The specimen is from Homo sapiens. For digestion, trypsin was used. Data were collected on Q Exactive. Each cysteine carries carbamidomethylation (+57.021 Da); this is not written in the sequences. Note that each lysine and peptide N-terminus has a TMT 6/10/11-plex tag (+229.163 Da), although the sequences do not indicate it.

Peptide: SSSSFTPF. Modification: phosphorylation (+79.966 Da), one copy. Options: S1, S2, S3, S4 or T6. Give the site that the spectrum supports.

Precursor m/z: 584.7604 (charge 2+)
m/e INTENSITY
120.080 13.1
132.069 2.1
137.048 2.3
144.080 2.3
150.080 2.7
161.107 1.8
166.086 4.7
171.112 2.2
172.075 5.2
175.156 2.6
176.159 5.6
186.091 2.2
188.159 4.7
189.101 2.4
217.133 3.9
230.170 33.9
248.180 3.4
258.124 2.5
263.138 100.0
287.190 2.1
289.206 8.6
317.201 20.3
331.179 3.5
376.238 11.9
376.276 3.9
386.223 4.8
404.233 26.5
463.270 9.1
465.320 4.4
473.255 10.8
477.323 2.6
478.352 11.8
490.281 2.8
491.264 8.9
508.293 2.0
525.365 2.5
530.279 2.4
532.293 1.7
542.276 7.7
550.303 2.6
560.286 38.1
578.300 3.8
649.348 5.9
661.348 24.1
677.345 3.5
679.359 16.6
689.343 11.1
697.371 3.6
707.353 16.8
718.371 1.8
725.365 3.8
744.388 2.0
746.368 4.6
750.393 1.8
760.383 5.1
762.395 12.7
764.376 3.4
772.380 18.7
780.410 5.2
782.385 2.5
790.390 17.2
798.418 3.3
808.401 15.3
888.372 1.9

T6 carries the modification: SSSSFT(+79.97)PF. T6 accounts for b4 at 578.300 and b5 at 725.365, which S4 cannot do. Putting the modification on T6 matches b3 at 491.264, b4 at 578.300 and b5 at 725.365; putting it on S3 does not. Placement on T6 fits b2 at 404.233, b3 at 491.264 and b5 at 725.365; placement on S2 does not.

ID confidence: high, 98%
Ion assignments:
* 263.14 = y2
* 560.29 = b4-H2O
* 230.17 = cleaved tag
* 404.23 = b2
* 317.20 = b1
* 707.35 = b5-H2O
* 808.40 = b6-H3PO4
* 120.08 = imm. F
* 376.24 = a2
* 473.26 = b3-H2O
* 463.27 = a3
* 491.26 = b3
* 289.21 = a1
* 386.22 = b2-H2O
* 166.09 = y1
* 725.37 = b5
* 578.30 = b4
* 697.37 = a5
* 550.30 = a4
* 888.37 = b6-H2O